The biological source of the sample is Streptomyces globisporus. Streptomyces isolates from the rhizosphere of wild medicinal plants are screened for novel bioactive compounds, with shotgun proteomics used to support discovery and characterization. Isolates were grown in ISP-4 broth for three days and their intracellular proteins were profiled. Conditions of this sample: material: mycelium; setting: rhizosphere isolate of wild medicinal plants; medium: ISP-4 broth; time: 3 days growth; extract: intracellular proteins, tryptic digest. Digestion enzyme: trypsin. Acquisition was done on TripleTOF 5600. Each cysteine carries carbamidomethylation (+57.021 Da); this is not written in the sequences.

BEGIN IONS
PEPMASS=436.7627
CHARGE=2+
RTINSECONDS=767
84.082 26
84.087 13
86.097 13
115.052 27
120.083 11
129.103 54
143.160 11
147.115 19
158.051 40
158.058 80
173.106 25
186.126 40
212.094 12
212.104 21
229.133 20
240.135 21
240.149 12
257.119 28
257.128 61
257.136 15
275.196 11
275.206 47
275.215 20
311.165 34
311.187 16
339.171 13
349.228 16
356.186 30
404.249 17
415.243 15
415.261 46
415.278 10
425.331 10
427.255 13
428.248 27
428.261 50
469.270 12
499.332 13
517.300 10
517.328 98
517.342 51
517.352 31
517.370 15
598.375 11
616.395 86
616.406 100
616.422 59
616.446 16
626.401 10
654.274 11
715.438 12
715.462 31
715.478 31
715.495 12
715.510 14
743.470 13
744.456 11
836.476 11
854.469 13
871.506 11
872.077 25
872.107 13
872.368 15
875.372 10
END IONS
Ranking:
1) [+43.0058]-NVVLEKK [strong]
PTMs: carbamylation on the N-terminus
Calculated mass: 871.5127 Da
Precursor mass error: -2.1 ppm
Bonds covered: 6 of 6
Organism: Streptomyces globisporus
Neutral mass: 871.511 Da
Peaks accounted for: imm. K-NH3 at 84.082, imm. L/I at 86.097, y(1)-H2O at 129.103, y(1) at 147.115, b(1) at 158.058, a(2) at 229.133, b(2) at 257.128, y(2) at 275.206, b(3)-NH3 at 339.171, y(6)-H2O++ at 349.228, b(3) at 356.186, y(3) at 404.249, precursor-NH3++ at 428.248, b(4) at 469.270, y(4)-H2O at 499.332, y(4) at 517.328, y(5) at 616.406, y(6) at 715.478